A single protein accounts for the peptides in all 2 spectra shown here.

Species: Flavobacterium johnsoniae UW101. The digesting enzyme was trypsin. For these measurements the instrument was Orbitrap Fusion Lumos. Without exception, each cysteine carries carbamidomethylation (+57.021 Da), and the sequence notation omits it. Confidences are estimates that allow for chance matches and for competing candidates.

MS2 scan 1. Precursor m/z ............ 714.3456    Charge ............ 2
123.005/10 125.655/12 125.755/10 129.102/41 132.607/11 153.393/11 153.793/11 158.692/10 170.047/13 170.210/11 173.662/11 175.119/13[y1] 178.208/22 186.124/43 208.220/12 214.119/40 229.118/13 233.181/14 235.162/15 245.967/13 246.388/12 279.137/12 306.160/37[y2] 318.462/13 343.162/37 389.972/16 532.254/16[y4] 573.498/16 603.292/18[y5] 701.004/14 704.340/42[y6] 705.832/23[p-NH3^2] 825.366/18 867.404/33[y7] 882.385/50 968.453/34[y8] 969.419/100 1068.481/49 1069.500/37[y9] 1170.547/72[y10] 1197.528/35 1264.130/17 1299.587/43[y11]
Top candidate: KETTTYTAPEMR
Match confidence: very high, 99%

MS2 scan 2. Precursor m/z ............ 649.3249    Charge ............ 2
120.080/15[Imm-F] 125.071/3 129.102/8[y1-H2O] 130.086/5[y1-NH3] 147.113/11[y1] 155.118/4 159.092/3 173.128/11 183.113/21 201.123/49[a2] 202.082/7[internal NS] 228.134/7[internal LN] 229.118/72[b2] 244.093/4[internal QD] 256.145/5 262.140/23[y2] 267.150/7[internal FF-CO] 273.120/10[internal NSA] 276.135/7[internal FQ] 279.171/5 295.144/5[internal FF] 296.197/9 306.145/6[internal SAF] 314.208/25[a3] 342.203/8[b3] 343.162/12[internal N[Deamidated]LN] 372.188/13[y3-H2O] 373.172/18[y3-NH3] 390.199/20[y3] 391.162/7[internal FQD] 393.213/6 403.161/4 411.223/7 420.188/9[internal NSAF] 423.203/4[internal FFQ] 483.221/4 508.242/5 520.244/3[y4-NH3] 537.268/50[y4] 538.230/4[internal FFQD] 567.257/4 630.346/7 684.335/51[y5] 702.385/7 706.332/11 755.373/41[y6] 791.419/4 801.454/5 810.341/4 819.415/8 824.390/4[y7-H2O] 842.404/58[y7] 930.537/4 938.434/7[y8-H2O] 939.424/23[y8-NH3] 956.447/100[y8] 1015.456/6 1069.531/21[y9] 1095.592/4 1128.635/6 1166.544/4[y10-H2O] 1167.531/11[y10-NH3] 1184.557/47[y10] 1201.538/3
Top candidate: LN[Deamidated]LNSAFFQDK
Match confidence: very high, 99%

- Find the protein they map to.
  Hypothetical lipoprotein (Fjoh_0823, A5FLQ8).

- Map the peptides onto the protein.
  KETTTYTAPEMR (212-223), LNLNSAFFQDK (224-234).

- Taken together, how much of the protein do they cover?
  That is 23 of 538 residues, so 4%.